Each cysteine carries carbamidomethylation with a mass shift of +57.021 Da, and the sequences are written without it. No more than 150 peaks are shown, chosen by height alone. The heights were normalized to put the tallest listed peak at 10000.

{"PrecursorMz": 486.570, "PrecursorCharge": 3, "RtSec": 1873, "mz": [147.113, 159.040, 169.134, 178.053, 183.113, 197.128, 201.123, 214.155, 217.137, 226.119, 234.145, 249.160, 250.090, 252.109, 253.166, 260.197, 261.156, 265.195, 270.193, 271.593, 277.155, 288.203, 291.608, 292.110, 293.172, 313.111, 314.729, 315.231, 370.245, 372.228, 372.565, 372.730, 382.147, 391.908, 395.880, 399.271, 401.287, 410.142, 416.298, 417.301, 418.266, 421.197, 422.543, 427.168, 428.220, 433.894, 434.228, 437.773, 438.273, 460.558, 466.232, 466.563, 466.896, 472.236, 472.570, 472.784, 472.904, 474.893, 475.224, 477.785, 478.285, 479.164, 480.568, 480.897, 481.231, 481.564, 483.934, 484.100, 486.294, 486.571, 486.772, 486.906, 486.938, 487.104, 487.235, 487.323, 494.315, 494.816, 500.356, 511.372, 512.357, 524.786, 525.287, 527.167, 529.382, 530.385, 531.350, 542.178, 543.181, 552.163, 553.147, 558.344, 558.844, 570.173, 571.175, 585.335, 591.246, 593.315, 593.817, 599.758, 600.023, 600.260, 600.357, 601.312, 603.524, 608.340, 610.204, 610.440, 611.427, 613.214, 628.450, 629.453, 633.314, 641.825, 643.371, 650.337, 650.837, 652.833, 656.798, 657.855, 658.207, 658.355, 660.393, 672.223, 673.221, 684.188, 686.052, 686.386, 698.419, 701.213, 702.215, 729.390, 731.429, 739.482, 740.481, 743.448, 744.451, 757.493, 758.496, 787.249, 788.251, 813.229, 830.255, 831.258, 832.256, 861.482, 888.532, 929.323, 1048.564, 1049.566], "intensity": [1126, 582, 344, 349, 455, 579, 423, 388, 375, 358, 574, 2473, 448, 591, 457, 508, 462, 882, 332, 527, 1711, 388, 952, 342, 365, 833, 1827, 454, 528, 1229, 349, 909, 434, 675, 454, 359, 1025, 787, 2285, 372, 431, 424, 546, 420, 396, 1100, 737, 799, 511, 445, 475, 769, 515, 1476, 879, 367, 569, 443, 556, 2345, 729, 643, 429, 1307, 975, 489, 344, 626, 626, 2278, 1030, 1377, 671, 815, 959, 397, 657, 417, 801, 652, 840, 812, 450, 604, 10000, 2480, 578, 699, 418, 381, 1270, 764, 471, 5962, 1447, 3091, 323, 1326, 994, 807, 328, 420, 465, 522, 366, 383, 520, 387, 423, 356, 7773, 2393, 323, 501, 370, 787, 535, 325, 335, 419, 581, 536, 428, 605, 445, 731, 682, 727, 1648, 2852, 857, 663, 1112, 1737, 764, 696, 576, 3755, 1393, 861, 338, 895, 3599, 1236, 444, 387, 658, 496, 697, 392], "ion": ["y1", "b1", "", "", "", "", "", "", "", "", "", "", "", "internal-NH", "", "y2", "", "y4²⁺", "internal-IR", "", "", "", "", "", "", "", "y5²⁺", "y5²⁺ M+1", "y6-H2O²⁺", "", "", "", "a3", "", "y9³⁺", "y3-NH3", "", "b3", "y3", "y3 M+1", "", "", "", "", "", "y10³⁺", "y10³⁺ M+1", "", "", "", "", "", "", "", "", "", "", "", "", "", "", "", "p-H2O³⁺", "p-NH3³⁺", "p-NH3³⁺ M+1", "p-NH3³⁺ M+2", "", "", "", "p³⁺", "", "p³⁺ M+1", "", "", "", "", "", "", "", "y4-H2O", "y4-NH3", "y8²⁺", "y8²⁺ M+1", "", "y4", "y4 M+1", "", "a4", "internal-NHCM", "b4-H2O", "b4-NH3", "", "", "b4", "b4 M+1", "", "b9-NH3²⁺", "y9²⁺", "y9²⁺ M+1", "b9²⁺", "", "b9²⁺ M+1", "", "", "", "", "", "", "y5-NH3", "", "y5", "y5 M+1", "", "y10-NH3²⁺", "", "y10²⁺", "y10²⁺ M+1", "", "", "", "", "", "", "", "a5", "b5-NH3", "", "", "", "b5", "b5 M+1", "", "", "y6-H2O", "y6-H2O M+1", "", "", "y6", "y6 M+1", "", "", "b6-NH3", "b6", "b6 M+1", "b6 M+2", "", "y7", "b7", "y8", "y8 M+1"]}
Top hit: [Carbamyl]-DNHCMEVIRLK
P(correct): 90%
Runners-up: none
Mods: carbamylation on the N-terminus | Formula: C59H100N20O19S2 | Matched intensity: 59% | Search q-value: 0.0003 | Stretches of unproven order: none

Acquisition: The study's record names Homo sapiens and Mus musculus. The study asks how the dioxygenase JMJD5 acts on its targets and identifies arginine hydroxylation of ISY1, which then inhibits PRMT6. These runs analyse ISY1 in the presence of wild-type or catalytically dead JMJD5, in triplicate, presumably to detect the JMJD5-dependent hydroxylation. Recorded for this sample: genotype: JMJD5 catalytically dead mutant. The protease used was trypsin. Setup: Orbitrap Fusion Lumos, HCD.